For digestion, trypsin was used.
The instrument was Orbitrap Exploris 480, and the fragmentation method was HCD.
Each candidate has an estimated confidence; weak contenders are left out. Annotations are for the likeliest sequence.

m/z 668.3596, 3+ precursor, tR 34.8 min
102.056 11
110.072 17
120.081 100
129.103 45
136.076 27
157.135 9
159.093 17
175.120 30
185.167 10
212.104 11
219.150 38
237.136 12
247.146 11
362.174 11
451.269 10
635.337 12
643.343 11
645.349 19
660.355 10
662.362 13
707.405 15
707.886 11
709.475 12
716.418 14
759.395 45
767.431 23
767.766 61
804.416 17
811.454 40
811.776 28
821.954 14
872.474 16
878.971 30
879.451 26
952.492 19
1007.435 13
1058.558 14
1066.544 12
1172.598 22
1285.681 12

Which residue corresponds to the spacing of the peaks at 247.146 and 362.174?
The difference is 115.028, which corresponds to aspartate (D), residue mass 115.027.

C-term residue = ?
Arginine (R).

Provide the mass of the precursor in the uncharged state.
Applying (m/z − 1.00728) × 3 yields 2002.057 Da.

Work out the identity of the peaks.
y1+ at 175.120 | y3+ at 451.269 | y5+ at 645.349 | y6+ at 759.395 | y7+ at 872.474 | y8+ at 1058.558 | y9+ at 1172.598 | y10+ at 1285.681 | y10++ at 643.343 | y11++ at 707.405 | y14++ at 878.971 | y15++ at 952.492 | y15+++ at 635.337 | b2+ at 247.146 | b3+ at 362.174 | a2+ at 219.150 | precursor-H2O+++ at 662.362 | H immonium at 110.072 | F immonium at 120.081 | Y immonium at 136.076 | W immonium at 159.093

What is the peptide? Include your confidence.
VFDLDKLNWLNGHYIR
P(correct): 99%
Other contenders: nothing close